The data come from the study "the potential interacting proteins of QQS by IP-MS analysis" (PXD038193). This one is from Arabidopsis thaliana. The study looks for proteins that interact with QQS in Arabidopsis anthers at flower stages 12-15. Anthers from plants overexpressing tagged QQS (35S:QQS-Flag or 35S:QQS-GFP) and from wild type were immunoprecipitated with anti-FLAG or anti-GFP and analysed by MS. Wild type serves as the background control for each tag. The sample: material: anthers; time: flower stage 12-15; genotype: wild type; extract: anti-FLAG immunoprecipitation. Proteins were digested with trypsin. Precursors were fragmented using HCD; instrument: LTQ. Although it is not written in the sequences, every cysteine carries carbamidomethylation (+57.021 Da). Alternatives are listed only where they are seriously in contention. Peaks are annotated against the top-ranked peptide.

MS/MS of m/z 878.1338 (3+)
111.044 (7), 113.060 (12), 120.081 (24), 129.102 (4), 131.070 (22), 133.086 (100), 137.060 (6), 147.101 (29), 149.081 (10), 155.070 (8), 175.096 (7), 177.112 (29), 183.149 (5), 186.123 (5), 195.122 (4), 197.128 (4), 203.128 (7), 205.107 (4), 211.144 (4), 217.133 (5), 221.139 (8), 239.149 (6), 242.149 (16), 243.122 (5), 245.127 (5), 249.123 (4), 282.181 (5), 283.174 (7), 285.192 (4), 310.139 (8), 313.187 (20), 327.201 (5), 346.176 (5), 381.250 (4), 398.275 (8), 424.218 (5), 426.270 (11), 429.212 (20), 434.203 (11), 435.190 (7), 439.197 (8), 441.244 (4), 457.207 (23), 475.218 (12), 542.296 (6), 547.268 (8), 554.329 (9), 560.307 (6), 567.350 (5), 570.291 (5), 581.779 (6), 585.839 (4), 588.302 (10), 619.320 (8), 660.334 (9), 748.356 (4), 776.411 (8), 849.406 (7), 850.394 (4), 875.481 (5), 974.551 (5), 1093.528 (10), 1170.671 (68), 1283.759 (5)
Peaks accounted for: 434.203 -> y4 | 619.320 -> y6 | 748.356 -> y7 | 849.406 -> y8 | 1093.528 -> y10 | 547.268 -> y10++ | 242.149 -> b3 | 313.187 -> b4 | 426.270 -> b5 | 554.329 -> b6 | 581.779 -> y11-H2O++ | 285.192 -> a4 | 398.275 -> a5 | 120.081 -> imm F
What it could be:
1. AGLALQPIATALFANSPFTEGKPNGF (high, 90%)
Bond coverage: 9 of 25
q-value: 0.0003
Neutral mass: 2631.380 Da
Specificity: one end was not made by the enzyme
Order not fixed by the main ion series: A1-L3, P7-S16, P17-F18, G21-K22, P23-F26